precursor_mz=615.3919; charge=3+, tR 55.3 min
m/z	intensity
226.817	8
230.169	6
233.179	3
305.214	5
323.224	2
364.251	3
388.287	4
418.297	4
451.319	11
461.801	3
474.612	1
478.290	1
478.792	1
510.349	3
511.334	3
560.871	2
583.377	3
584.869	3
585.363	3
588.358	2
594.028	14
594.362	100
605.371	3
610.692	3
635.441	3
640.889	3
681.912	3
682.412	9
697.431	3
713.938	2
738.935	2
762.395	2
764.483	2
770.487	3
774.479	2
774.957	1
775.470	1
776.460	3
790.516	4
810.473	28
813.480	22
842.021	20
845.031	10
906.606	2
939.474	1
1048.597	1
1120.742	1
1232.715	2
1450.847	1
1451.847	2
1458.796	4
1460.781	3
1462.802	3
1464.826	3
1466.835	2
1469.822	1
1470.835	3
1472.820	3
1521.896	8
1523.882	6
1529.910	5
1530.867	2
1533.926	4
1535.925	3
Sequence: (+304.21)-LTK(+304.21)EEAIK(+304.21) 0.90
Elemental formula: C65[13C]21H149N13[15N]6O23
Calculated monoisotopic mass: 1843.1600 Da
Precursor mass error: -3.3 ppm
Share of listed intensity explained: 10%
Bonds covered: 5 of 7
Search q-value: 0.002
Measured neutral mass: 1843.154 Da
Ions assigned: 305.214: cleaved tag, 418.297: b1, 451.319: y1, 605.371: b5(2+), 635.441: y3, 640.889: b6(2+), 697.431: b7(2+), 713.938: y7(2+), 764.483: y4

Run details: Cleaved with trypsin. Recorded on Orbitrap Fusion Lumos.